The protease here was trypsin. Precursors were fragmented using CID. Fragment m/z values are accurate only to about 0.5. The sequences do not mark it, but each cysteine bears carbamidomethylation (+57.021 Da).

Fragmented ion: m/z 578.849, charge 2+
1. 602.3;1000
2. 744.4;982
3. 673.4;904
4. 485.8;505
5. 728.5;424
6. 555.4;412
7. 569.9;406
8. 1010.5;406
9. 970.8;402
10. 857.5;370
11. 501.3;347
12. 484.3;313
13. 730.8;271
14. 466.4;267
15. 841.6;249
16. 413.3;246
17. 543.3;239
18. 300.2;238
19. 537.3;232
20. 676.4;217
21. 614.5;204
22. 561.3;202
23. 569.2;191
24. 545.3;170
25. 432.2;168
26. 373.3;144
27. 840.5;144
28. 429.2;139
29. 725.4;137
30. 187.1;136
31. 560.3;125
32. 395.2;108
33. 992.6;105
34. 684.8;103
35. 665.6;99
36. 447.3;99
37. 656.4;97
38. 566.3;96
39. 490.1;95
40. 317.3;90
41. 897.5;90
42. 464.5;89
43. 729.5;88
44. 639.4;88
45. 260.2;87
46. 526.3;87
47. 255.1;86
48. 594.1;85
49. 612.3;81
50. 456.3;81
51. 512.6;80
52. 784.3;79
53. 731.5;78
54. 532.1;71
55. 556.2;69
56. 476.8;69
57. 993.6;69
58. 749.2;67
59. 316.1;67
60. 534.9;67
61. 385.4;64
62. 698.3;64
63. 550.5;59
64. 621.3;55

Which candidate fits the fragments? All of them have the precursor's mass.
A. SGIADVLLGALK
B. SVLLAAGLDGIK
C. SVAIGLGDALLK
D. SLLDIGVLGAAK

B, namely SVLLAAGLDGIK. Matched b and y ions by option: 8 for A, 22 for B, 10 for C and 5 for D.

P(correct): 99%
Annotated peaks: 260.2 -> y2+, 317.3 -> y3+, 432.2 -> y4+, 545.3 -> y5+, 602.3 -> y6+, 673.4 -> y7+, 744.4 -> y8+, 857.5 -> y9+, 970.8 -> y10+, 485.8 -> y10++, 187.1 -> b2+, 300.2 -> b3+, 413.3 -> b4+, 484.3 -> b5+, 555.4 -> b6+, 612.3 -> b7+, 725.4 -> b8+, 840.5 -> b9+, 897.5 -> b10+, 1010.5 -> b11+, 476.8 -> y10-H2O++, 395.2 -> b4-H2O+, 466.4 -> b5-H2O+, 537.3 -> b6-H2O+, 992.6 -> b11-H2O+, 385.4 -> a4+, 456.3 -> a5+, 569.9 -> precursor-H2O++, 556.2 -> b6+ isotope, 993.6 -> b11-H2O+ isotope